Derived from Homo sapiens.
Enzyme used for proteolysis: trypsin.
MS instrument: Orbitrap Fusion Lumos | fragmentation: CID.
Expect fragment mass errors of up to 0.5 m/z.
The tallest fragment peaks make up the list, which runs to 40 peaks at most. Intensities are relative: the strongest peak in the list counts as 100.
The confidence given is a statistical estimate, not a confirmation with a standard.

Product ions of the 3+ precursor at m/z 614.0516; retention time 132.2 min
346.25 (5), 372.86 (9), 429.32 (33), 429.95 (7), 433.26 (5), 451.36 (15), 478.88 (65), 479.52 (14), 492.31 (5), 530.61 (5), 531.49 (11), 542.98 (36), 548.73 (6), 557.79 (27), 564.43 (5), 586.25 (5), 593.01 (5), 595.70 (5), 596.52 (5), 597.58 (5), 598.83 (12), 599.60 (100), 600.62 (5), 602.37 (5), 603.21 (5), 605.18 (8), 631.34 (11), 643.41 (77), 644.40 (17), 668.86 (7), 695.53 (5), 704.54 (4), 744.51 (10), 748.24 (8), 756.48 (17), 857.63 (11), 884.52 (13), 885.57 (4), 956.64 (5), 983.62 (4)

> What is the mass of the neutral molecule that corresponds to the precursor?
Applying (m/z − 1.00728) × 3 yields 1839.133 Da.

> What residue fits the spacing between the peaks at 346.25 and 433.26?
The distance between the peaks is 87.01, which fits the residue mass of serine (S), 87.03.

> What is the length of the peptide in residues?
Residue count: 14.

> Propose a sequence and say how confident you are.
(+304.21)-LVNILVQLPLSGNR
Certainty: strong, 90%

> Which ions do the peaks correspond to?
* 346.25 = y3
* 433.26 = y4
* 643.41 = y6
* 756.48 = y7
* 884.52 = y8
* 983.62 = y9
* 492.31 = y9^2
* 605.18 = y11^2
* 631.34 = b3
* 744.51 = b4
* 372.86 = b4^2
* 857.63 = b5
* 429.32 = b5^2
* 956.64 = b6
* 478.88 = b6^2
* 542.98 = b7^2
* 599.60 = b8^2
* 704.54 = b10^2
* 748.24 = b11^2
* 695.53 = b10-H2O^2
* 644.40 = y6 isotope
* 885.57 = y8 isotope

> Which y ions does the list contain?
y3, y4, y6, y7, y8, y9 and y11.

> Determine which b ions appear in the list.
b3, b4, b5, b6, b7, b8, b10 and b11.

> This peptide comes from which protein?
Dual E2 ubiquitin-conjugating enzyme/E3 ubiquitin-protein ligase BIRC6 (BIRC6, Q9NR09), residues 2925 to 2938.

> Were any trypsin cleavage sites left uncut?
Count: 0.